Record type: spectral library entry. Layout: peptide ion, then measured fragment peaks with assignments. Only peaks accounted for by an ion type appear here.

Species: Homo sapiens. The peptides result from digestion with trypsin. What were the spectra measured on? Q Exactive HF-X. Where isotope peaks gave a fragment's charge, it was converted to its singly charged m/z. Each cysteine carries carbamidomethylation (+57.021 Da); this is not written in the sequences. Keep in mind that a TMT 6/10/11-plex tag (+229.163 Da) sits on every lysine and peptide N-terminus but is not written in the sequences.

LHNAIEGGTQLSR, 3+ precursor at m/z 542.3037
	101.071=164 immonium Q
	102.055=492 immonium E
	110.071=1134 immonium H
	158.092=485 y1-NH3
	175.119=1008 y1
	186.087=204 int(NA)
	230.170=2678 tag ion
	240.660=1363 b2++
	245.124=162 y2-NH3
	262.151=354 y2
	315.259=627 a1
	343.254=1359 b1
	344.156=251 int(GGTQ)
	358.209=171 y3-NH3
	375.236=308 y3
	452.318=206 a2
	480.313=3149 b2
	486.267=160 y4-NH3
	503.294=228 y4
	566.361=909 a3
	594.356=9999 b3
	637.398=1261 a4
	661.364=377 y6
	665.393=4736 b4
	718.384=2314 y7
	829.416=612 y8-H2O
	847.426=1180 y8
	960.510=300 y9
Match confidence: high

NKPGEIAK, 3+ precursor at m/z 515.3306
	230.170=5126 tag ion
	344.213=742 b1
	376.275=1131 y1
	447.312=1039 y2
	560.397=679 y3
	673.475=1841 a2
	701.470=1365 b2
	746.461=382 y5
	843.514=2036 y6
	956.593=786 a5
	984.588=1932 b5
	1069.677=395 a6
	1097.671=684 b6
	1168.710=430 b7
	1200.771=717 y7
	1543.977=9999 precursor
Match confidence: high